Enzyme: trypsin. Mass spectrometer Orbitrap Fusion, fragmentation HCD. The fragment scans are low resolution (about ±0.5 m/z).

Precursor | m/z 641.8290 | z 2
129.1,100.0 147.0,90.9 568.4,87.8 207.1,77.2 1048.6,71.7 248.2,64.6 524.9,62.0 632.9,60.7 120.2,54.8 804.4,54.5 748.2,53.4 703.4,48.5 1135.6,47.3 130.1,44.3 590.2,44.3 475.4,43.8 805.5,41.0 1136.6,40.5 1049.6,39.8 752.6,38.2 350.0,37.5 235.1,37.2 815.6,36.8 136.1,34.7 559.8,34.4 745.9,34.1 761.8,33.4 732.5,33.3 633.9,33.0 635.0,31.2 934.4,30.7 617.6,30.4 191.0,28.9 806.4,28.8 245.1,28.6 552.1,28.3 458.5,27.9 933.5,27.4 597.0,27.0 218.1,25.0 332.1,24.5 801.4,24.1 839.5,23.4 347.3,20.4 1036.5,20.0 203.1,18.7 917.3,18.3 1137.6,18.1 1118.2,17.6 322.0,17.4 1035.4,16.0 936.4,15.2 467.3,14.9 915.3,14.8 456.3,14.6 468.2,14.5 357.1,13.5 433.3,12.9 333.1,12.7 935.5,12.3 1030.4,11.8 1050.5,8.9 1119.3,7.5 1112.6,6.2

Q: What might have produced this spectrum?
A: {"FSDETLDKVTK": "near certain, 99%"}

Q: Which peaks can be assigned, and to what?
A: 147.0 y1 | 248.2 y2 | 347.3 y3 | 475.4 y4 | 590.2 y5 | 703.4 y6 | 804.4 y7 | 933.5 y8 | 467.3 y8^2 | 1048.6 y9 | 524.9 y9^2 | 1135.6 y10 | 568.4 y10^2 | 235.1 b2 | 350.0 b3 | 936.4 b8 | 1035.4 b9 | 129.1 y1-18 | 1030.4 y9-18 | 332.1 b3-18 | 207.1 a2 | 322.0 a3 | 632.9 precursor-18^2 | 1049.6 y9 13C

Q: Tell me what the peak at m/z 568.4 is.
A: The ion at m/z 568.4 is y10^2, corresponding to the last 10 residues (SDETLDKVTK), charge 2+.